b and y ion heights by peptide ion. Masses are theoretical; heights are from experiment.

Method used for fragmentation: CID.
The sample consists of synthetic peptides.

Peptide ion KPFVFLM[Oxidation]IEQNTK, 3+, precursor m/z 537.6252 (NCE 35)
226.1550 | 2 "b2"
248.1605 | 1 "y2"
310.1837 | 3 "b5^2+"
362.2034 | 4 "y3"
366.6980 | 22 "y6^2+"
373.2234 | 2 "b3"
440.2157 | 100 "y7^2+"
472.2918 | 13 "b4"
490.2620 | 20 "y4"
496.7855 | 24 "b8^2+"
561.3068 | 15 "b9^2+"
570.2919 | 18 "y9^2+"
619.3046 | 55 "y5"
619.8261 | 18 "y10^2+"
625.3361 | 5 "b10^2+"
682.3575 | 7 "b11^2+"
693.3603 | 4 "y11^2+"
732.3887 | 96 "y6"
741.8867 | 4 "y12^2+"
879.4241 | 22 "y7"
992.5081 | 3 "y8"

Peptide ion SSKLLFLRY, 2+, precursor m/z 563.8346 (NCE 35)
175.0713 | 1 "b2"
182.0812 | 6 "y1"
303.1663 | 13 "b3"
338.1823 | 13 "y2"
338.7050 | 2 "b6^2+"
356.2130 | 1 "y5^2+"
416.2504 | 42 "b4"
451.2664 | 20 "y3"
473.2976 | 71 "b8^2+"
476.8026 | 63 "y7^2+"
520.3186 | 8 "y8^2+"
529.3344 | 28 "b5"
598.3348 | 63 "y4"
676.4028 | 7 "b6"
711.4188 | 100 "y5"
789.4869 | 7 "b7"
824.5029 | 67 "y6"
945.5880 | 5 "b8"
952.5978 | 3 "y7"

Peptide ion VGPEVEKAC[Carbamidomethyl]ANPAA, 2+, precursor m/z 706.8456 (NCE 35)
258.1448 | 37 "y3"
372.1878 | 12 "y4"
383.1925 | 6 "b4"
443.2249 | 5 "y5"
482.2609 | 14 "b5"
485.7368 | 1 "b9^2+"
515.7529 | 4 "y10^2+"
521.2553 | 2 "b10^2+"
578.2768 | 11 "b11^2+"
580.2742 | 1 "y11^2+"
603.2555 | 15 "y6"
611.3035 | 21 "b6"
626.8032 | 25 "b12^2+"
628.8006 | 70 "y12^2+"
657.3113 | 13 "y13^2+"
662.3217 | 100 "b13^2+"
674.2927 | 16 "y7"
739.3985 | 10 "b7"
802.3876 | 15 "y8"
810.4356 | 18 "b8"
931.4302 | 26 "y9"
970.4662 | 17 "b9"
1030.4987 | 10 "y10"
1041.5034 | 28 "b10"
1155.5463 | 84 "b11"

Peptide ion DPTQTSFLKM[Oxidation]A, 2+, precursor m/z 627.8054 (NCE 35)
213.0870 | 7 "b2"
237.0903 | 38 "y2"
313.1725 | 3 "y5^2+"
314.1347 | 12 "b3"
365.1853 | 70 "y3"
442.1932 | 32 "b4"
471.2417 | 13 "y8^2+"
478.2694 | 38 "y4"
509.7638 | 7 "b9^2+"
521.7655 | 36 "y9^2+"
543.2409 | 31 "b5"
570.2919 | 50 "y10^2+"
583.2816 | 93 "b10^2+"
712.3698 | 50 "y6"
777.3414 | 22 "b7"
813.4175 | 74 "y7"
890.4254 | 100 "b8"
941.4761 | 24 "y8"
1018.5204 | 100 "b9"
1042.5238 | 11 "y9"